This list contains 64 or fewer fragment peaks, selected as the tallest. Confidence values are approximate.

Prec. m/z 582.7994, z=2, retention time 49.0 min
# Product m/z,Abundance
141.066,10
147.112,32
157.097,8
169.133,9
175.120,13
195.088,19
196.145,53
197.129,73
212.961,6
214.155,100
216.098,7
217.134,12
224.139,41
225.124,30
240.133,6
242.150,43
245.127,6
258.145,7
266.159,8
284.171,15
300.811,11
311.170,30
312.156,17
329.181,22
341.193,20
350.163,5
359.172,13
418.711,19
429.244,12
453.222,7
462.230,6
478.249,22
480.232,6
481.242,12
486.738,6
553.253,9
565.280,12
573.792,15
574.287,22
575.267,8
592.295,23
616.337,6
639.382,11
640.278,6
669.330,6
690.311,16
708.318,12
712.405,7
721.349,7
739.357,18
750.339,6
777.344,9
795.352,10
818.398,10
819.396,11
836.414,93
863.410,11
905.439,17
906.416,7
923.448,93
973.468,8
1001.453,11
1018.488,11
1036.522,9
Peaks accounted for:
147.112 → y1
284.171 → y2
341.193 → y3
478.249 → y4
592.295 → y5
739.357 → y6
836.414 → y7
418.711 → y7++
923.448 → y8
462.230 → y8++
1036.522 → y9
242.150 → b2
329.181 → b3
1018.488 → b9
266.159 → y2-H2O
575.267 → y5-NH3
819.396 → y7-NH3
905.439 → y8-H2O
906.416 → y8-NH3
453.222 → y8-H2O++
224.139 → b2-H2O
225.124 → b2-NH3
311.170 → b3-H2O
312.156 → b3-NH3
669.330 → b6-H2O
863.410 → b8-H2O
1001.453 → b9-NH3
214.155 → a2
573.792 → prec-H2O++
574.287 → prec-NH3++
195.088 → internal HG
217.134 → internal PF-CO
245.127 → internal PF
359.172 → internal PFN
553.253 → internal PFNHG
690.311 → internal PFNHGH
Suggested sequence: QLSPFNHGHK
Conf.: very strong
Other candidates: -
Modified residues: none; Monoisotopic mass: 1163.5836 Da; Explained intensity: 71%; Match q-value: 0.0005; Specificity: one end was not made by the enzyme; Order not shown by the fragments: none

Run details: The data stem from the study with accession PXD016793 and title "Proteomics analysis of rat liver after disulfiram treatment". The biological material was derived from Rattus norvegicus. Experimental condition: strain: Sprague-Dawley; material: liver; treatment: disulfiram; dose: 100 mg/kg body weight; medium: standard diet; time: 12 weeks. Protein digestion was performed with trypsin. Instrument and fragmentation method: Q Exactive, HCD.